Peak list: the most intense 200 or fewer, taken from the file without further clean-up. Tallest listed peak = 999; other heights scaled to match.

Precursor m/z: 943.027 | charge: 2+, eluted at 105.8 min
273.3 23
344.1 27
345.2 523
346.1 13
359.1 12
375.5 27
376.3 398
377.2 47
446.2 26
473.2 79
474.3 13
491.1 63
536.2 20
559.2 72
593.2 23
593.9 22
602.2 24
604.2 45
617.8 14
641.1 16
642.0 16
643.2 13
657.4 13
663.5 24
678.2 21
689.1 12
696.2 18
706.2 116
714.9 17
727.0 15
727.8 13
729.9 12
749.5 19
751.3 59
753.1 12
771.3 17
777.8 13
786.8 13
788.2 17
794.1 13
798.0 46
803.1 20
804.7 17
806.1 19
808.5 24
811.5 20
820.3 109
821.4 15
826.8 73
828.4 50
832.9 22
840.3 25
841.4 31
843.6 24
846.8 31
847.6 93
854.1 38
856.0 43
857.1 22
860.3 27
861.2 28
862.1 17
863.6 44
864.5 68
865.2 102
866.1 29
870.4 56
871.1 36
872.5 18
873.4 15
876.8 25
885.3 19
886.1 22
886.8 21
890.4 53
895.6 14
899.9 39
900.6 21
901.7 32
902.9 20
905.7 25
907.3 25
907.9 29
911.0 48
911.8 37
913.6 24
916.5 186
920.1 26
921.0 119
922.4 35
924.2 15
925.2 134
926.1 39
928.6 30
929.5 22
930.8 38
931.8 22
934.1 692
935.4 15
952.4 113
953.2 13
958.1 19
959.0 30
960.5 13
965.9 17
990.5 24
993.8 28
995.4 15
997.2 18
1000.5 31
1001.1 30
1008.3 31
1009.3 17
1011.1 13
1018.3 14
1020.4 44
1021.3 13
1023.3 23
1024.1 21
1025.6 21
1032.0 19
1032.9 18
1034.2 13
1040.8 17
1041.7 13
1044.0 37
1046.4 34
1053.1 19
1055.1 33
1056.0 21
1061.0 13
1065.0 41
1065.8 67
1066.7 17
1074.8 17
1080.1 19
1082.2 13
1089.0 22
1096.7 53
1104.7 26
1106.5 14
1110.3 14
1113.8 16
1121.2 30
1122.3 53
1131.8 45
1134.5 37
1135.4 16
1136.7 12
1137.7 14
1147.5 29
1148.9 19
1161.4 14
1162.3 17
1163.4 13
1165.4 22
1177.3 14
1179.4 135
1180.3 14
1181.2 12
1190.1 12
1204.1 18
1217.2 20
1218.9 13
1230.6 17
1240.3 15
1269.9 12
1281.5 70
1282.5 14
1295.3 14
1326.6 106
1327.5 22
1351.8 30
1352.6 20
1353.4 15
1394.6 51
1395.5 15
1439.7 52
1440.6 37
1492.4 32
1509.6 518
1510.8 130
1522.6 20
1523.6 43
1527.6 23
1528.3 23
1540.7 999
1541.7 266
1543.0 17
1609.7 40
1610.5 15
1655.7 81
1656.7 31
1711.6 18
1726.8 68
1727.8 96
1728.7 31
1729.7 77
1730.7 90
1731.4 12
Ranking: {"(+229.16)-N(+0.98)TLFNLSNFLDK(+229.16)": 0.95}
Mods: a TMT 6/10/11-plex tag on the N-terminus, deamidation on N1 and a TMT 6/10/11-plex tag on K12
Formula: C81[13C]8H139N17[15N]2O25
Calculated mass: 1884.0399 Da
Matched intensity: 54%
Bonds covered: 11 of 11
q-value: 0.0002
Observed mass: 1884.039 Da
Residues the ladder does not order: none
Interpreted peaks: 376.3 is y1 +K(+229.16), 491.1 is y2 +D, 604.2 is y3 +L, 751.3 is y4 +F, 865.2 is y5 +N, 952.4 is y6 +S, 1179.4 is y8 +NL, 1326.6 is y9 +F, 1439.7 is y10 +L, 1540.7 is y11 +T, 345.2 is b1 +(+229.16)-N(+0.98), 446.2 is b2 +T, 559.2 is b3 +L, 706.2 is b4 +F, 820.3 is b5 +N, 1020.4 is b7 +LS, 1134.5 is b8 +N, 1281.5 is b9 +F, 1394.6 is b10 +L, 1509.6 is b11 +D, 473.2 is y2-H2O, 916.5 is b6-NH3, 678.2 is a4, 934.1 is precursor-H2O++, 377.2 is y1 iso1, 474.3 is y2-H2O iso1, 821.4 is b5 iso1, 866.1 is y5 iso1, 953.2 is y6 iso1, 1021.3 is b7 iso1, 1135.4 is b8 iso1, 1180.3 is y8 iso1, 1282.5 is b9 iso1, 1327.5 is y9 iso1, 1395.5 is b10 iso1, 1440.6 is y10 iso1, 1510.8 is b11 iso1, 1541.7 is y11 iso1

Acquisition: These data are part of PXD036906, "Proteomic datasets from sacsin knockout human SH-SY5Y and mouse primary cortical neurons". The origin of the sample is Mus musculus. Digestion protease: trypsin. Peptides were fragmented with CID. Fragments were measured at unit resolution, so match them within 0.5 m/z.